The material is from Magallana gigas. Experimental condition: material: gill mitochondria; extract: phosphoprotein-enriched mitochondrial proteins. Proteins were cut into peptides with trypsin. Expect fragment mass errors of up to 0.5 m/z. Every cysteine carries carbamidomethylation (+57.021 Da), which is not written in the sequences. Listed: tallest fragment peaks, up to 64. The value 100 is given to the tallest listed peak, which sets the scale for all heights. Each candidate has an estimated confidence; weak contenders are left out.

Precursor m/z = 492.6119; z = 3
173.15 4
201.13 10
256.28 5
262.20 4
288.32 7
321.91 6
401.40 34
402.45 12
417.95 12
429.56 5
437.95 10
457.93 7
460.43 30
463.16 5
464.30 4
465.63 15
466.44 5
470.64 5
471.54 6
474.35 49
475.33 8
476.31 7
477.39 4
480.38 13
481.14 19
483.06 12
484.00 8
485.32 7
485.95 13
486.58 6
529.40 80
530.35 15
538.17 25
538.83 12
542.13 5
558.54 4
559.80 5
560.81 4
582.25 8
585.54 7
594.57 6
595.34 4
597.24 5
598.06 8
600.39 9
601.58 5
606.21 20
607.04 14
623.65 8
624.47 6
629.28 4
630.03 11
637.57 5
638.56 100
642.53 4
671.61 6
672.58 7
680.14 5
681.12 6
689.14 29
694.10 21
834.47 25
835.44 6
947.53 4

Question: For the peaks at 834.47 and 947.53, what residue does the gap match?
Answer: Gap 113.06: leucine or isoleucine (L/I), residue mass 113.08.

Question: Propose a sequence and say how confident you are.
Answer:
#1 VTFKENDLQLLR: secure

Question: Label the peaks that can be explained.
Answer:
* 173.15 = a2
* 201.13 = b2
* 288.32 = y2
* 401.40 = y3
* 402.45 = y3 isotope
* 417.95 = b7++
* 465.63 = b8-H2O++ or b8-NH3++
* 474.35 = b8++
* 529.40 = y4
* 530.35 = y4 isotope
* 538.17 = b9++
* 638.56 = y10++
* 689.14 = y11++
* 834.47 = b7
* 835.44 = b7 isotope
* 947.53 = b8

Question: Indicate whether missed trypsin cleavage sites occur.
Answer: It contains 1, located after K4.